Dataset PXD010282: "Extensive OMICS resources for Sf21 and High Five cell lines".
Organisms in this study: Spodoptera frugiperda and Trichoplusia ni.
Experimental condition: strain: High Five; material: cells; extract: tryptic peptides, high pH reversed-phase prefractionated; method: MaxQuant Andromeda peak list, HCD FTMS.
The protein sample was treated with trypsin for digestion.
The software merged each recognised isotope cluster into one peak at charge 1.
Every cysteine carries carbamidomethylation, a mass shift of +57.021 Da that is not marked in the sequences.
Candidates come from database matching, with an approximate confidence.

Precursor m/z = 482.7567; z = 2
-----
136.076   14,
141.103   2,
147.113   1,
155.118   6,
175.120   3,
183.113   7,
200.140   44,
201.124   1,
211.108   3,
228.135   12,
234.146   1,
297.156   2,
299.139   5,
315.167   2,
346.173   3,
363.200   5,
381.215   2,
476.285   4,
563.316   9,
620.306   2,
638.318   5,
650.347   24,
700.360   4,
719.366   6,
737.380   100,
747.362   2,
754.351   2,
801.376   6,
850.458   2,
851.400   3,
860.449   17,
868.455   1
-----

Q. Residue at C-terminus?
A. Arginine (R)

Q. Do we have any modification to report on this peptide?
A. Nope.

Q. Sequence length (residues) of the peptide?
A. It has 9 residues.

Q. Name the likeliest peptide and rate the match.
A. NLSSSLSTR
Match confidence: 99%

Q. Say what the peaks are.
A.
y1: 175.12
internal LS-H2O: 183.11
a2: 200.14
internal LS: 201.12
b2-NH3: 211.11
b2: 228.14
b3-H2O: 297.16
b3: 315.17
y3-NH3: 346.17
y3: 363.20
y4: 476.29
y5: 563.32
y6: 650.35
y7-H2O: 719.37
y7: 737.38
y8: 850.46

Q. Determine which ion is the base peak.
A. The ion y7 accounts for m/z 737.380: the last 7 residues (SSSLSTR), charge 1+.

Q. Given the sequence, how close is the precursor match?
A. That is an error of +0.3 ppm, since the calculated m/z is 482.7565.

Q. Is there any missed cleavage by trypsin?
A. No missed cleavages.

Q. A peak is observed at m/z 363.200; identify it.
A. The ion y3 gives the peak at m/z 363.200; it corresponds to the last 3 residues (STR), charge 1+.